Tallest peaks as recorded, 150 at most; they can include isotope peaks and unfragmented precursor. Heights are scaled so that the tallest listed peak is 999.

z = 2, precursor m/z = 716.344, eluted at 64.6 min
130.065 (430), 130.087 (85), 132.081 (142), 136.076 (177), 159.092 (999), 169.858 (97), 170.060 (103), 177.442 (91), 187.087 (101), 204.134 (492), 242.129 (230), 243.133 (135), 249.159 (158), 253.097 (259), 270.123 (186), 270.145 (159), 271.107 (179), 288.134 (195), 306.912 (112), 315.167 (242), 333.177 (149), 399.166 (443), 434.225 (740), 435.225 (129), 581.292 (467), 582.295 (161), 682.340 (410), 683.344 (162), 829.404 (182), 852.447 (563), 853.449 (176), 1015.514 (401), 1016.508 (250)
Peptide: WTEYGLTFTE(cam)K
How sure: 45%
Other possibilities: WTEYGLTFTEK(cam) (25%); other (30%)
The doubt is over which residue is modified.
Measured neutral mass: 1430.673 Da
Peak labels, assuming the first:
159.09 W immonium
434.23 y3
852.45 y7
581.29 y4
399.17 b3-18
682.34 y5
1015.51 y8
1016.51 y8 iso1
315.17 y2-18
288.13 b2
270.12 b2-18
136.08 Y immonium
853.45 y7 iso1
683.34 y5 iso1
582.30 y4 iso1
333.18 y2
435.23 YGLT internal
130.09 y1-17

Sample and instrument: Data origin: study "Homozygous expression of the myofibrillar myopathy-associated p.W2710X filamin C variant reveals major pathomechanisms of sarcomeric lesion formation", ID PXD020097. Species: Mus musculus. Recorded for this sample: material: soleus muscle fiber sarcoplasm, laser-microdissected; extract: tryptic digest. Peptides were generated by digestion with trypsin. Acquisition instrument: Q Exactive.